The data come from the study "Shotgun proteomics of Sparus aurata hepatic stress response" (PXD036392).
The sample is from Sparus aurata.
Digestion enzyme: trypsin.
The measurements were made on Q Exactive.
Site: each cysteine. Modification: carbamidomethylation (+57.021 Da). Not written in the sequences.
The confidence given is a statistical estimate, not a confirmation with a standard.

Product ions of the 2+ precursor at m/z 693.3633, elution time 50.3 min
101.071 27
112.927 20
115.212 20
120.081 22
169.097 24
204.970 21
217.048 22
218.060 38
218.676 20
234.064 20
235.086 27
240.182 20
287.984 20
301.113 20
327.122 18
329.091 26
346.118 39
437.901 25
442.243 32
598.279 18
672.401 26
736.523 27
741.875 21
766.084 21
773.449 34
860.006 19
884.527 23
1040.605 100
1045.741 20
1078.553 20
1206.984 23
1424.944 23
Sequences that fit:
* CGQPAVTPLVTSR: 0.85
* anything else: 0.15
PTMs: only the fixed ones
Elemental formula: C58H100N18O19S
Precursor error: -0.9 ppm
Bonds covered: 4 of 12
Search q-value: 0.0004
Protein match: Elastase 2 like (LOC115584357, A0A671X6W7)
Residues: 17-29
Species: Sparus aurata
Order not fixed by the main ion series: C1-G2, P4-V6, P8-R13
Fragment annotation:
y6: 672.401
y7: 773.449
y10: 1040.605
b2: 218.060
b3: 346.118
b3-NH3: 329.091
Q immonium: 101.071